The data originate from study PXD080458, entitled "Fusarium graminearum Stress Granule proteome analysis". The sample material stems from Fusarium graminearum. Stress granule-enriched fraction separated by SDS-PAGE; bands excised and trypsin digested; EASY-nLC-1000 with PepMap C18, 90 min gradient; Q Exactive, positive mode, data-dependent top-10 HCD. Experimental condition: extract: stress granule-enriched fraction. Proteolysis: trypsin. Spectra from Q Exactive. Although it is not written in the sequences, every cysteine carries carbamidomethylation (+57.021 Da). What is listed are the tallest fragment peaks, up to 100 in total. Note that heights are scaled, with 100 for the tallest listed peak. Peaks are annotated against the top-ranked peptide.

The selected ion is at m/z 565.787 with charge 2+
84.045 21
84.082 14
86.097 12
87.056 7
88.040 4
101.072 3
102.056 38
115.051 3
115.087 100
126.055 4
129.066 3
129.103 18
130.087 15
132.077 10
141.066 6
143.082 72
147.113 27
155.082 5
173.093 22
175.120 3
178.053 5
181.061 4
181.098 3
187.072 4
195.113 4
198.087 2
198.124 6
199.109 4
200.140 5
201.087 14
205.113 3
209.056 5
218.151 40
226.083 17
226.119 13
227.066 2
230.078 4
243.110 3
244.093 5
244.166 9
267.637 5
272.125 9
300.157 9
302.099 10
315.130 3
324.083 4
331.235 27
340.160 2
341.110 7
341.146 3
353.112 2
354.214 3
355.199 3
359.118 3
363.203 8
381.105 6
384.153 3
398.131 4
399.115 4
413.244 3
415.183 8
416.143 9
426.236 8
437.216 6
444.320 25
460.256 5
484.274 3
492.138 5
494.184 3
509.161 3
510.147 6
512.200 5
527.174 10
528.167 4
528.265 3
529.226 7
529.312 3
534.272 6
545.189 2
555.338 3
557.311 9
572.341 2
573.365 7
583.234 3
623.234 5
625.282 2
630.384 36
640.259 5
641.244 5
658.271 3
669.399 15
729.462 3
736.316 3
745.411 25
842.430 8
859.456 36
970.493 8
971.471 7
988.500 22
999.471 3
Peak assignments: 115.087 -> a2, 143.082 -> b2, 218.151 -> y2, 102.056 -> Imm-E, 630.384 -> y6, 859.456 -> y8, 331.235 -> y3, 147.113 -> y1, 444.320 -> y4, 745.411 -> y7, 988.500 -> y9, 173.093 -> int AE-28, 84.045 -> Imm-E-18, 129.103 -> y1-18, 226.083 -> int EN-18, 130.087 -> y1-17, 201.087 -> int AE, 84.082 -> Imm-K-17, 86.097 -> Imm-L/I, 302.099 -> int DGE, 300.157 -> int GEL, 272.125 -> b3, 416.143 -> int ENDG, 970.493 -> y9-18, 842.430 -> y8-17, 415.183 -> int DGEL, 573.365 -> y5, 341.110 -> int END-18, 971.471 -> y9-17, 87.056 -> Imm-N, 200.140 -> y2-18, 244.093 -> int EN, 187.072 -> int GE, 88.040 -> Imm-D, 230.078 -> int ND, 413.244 -> int GELL, 315.130 -> int AEN, 359.118 -> int END
Best candidate: AAENDGELLAK (confidence 99%)
Formula: C47H79N13O19
Intensity explained: 71%
Bonds covered: 9 of 10
Observed mass: 1129.559 Da
Order taken from the database: none
Probably co-isolated: NQPPPPPAPQPTVQPK [z=3] - 243.110 -> b2, 244.166 -> y2, 340.160 -> b3, 437.216 -> b4, 534.272 -> b5, 572.341 -> y5, 669.399 -> y6